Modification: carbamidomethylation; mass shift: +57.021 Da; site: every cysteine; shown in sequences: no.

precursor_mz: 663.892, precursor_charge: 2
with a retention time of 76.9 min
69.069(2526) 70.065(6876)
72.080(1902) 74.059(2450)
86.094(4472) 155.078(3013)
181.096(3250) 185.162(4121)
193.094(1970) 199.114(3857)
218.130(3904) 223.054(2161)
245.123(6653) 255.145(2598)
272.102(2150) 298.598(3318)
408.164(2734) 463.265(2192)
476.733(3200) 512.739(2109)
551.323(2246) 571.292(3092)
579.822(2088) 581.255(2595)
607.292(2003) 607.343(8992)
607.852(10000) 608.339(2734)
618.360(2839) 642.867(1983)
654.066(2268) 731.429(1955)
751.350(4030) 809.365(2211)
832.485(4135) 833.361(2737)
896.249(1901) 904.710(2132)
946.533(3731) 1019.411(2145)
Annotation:
* 618.360 = y(6)
* 731.429 = y(7) +L
* 832.485 = y(8) +T
* 946.533 = y(9) +N
* 607.343 = y(12) 2+ +PGL
* 245.123 = y(2)-NH3
* 70.065 = imm. P
* 72.080 = imm. V
* 74.059 = imm. T
* 86.094 = imm. L/I
Peptide candidates:
#1 IPGLNTLGVSLSR 90%
Theoretical neutral mass: 1325.7667 Da; Bonds covered: 5 of 12; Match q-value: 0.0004; Neutral mass: 1325.769 Da; Order not fixed by the main ion series: P2-L4, G8-R13

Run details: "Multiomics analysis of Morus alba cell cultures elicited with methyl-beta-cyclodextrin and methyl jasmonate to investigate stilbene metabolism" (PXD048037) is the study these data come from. The sample was sourced from Morus alba. Experimental condition: material: suspension culture cells; extract: total protein, phenol extraction, tryptic digest. The sample was digested using trypsin. Recorded with CID fragmentation (instrument: 6550 iFunnel Q-TOF LC/MS).